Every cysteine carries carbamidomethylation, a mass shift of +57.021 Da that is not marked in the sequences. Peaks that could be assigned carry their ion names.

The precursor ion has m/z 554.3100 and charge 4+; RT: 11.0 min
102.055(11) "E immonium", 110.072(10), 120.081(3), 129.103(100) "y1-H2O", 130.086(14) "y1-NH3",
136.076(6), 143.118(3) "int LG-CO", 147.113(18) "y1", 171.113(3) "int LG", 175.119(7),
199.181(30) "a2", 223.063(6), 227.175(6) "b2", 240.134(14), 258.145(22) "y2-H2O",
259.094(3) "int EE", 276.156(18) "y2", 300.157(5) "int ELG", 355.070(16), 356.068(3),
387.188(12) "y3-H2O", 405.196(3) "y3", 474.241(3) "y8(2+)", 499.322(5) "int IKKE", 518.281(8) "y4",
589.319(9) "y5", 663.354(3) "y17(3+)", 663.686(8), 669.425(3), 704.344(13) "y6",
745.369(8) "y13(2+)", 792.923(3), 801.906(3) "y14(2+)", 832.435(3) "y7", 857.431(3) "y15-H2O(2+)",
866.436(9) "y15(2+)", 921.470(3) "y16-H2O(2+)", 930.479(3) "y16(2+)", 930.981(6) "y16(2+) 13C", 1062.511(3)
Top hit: IIKKELGLEKDDKDAIEEK (near certain)
PTMs: none
Error: -2.1 ppm
Matched intensity: 80%
Protein match: Lon protease homolog, mitochondrial (LONP1, P36776)
Location: 402-420
Species: Homo sapiens
Observed mass: 2213.211 Da

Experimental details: Source organism: Homo sapiens. Sample conditions: material: primary fibroblasts; treatment: interleukin 1-beta; extract: cytoplasmic fraction; method: Q Exactive, data-dependent, label-free. Digestion enzyme: trypsin. Precursors were fragmented using HCD.